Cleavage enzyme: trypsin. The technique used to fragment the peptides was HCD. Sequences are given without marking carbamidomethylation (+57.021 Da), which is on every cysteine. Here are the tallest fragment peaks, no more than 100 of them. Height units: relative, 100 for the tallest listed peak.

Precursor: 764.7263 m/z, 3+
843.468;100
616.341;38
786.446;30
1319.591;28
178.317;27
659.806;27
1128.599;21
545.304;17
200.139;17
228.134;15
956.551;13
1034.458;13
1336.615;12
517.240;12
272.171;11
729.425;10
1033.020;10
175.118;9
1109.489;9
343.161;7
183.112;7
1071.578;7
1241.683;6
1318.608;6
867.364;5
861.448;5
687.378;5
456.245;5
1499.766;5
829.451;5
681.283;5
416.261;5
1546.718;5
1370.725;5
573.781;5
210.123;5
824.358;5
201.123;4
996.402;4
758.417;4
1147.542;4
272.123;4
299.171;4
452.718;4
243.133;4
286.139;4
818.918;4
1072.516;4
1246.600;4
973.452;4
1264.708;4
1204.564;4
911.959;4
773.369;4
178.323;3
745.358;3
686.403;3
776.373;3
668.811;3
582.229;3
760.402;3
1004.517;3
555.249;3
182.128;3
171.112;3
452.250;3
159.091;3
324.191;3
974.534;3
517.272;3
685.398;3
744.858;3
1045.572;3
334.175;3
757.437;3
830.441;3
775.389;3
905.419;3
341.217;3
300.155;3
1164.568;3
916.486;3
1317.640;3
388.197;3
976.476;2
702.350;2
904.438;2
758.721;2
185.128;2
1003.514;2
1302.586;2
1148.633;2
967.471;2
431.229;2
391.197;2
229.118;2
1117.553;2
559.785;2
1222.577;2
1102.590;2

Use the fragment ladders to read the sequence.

Precursor at m/z 764.7263 and 3+, hence neutral mass 2291.157 Da.

y ladder (C-terminus first), start = water + proton (19.018):
y1 175.118: +156.100 = R
y3 416.261: +241.143 = a gap (could be L/I + Q, in either order)
y4 545.304: +129.043 = E
y5 616.341: +71.037 = A
y6 729.425: +113.084 = L/I
y7 786.446: +57.021 = G
y8 843.468: +57.022 = G
y9 956.551: +113.083 = L/I
y10 1071.578: +115.027 = D
y11 1128.599: +57.021 = G
y12 1241.683: +113.084 = L/I
y13 1370.725: +129.042 = E
y14 1499.766: +129.041 = E
Final y -> MH+: 792.40 = a gap, left open

We read the b series from the N-terminus, starting from a proton (1.007):
b2 228.134: +227.127 = a gap (could be A + R, or L/I + N, or Q + V, in either order)
b3 341.217: +113.083 = L/I
b? 1164.568: +823.351 = a gap, left open
b? 1336.615: +172.047 = a gap (could be D + G, in either order)

Joining the ladders at b 341.217 and y 1499.766: 452.19 = a gap, left open

The steps fix (227.127 Da)L(452.19 Da)EELGDLGGLAE(241.143 Da)R, where a mass stands for residues that they leave open. L is written for L/I.

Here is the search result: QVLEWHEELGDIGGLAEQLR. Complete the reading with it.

QV weighs 227.127, for the gap of 227.127.
EWH weighs 452.181, for the gap of 452.19.
QL weighs 241.143, for the gap of 241.143.
Whole peptide: calculated 2291.155 Da, measured 2291.157.

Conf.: firm
Ions assigned: 159.09 = imm. W, 171.11 = int. LG, 175.12 = y1, 185.13 = int. LA, 200.14 = a2, 201.12 = int. DI-CO, 210.12 = b2-H2O, 228.13 = b2, 229.12 = int. DI, 243.13 = int. LE, 286.14 = int. LGD, 299.17 = int. GGLA, 300.16 = int. ELG, 324.19 = b3-NH3, 341.22 = b3, 343.16 = int. GDIG, 388.20 = b6-H2O++, 416.26 = y3, 452.25 = b4-H2O, 452.72 = b7-H2O++, 517.24 = b8-H2O++, 545.30 = y4, 573.78 = b9-H2O++, 582.23 = int. EWHE, 616.34 = y5, 659.81 = b11-H2O++, 668.81 = b11++, 729.43 = y6, 744.86 = b13-H2O++, 745.36 = b13-H2O++ 13C, 758.72 = parent-H2O+++, 773.37 = b14-H2O++, 775.39 = b6-H2O, 776.37 = b6-NH3, 786.45 = y7, 818.92 = y15++, 843.47 = y8, 904.44 = b7-H2O, 905.42 = b7-NH3, 911.96 = y16++, 956.55 = y9, 967.47 = y17-H2O++, 976.48 = y17++, 1033.02 = y18++, 1034.46 = b8-NH3, 1071.58 = y10, 1128.60 = y11, 1147.54 = b9-NH3, 1164.57 = b9, 1204.56 = b10-NH3, 1241.68 = y12, 1318.61 = b11-H2O, 1319.59 = b11-NH3, 1336.62 = b11, 1370.73 = y13, 1499.77 = y14, 1546.72 = b14-NH3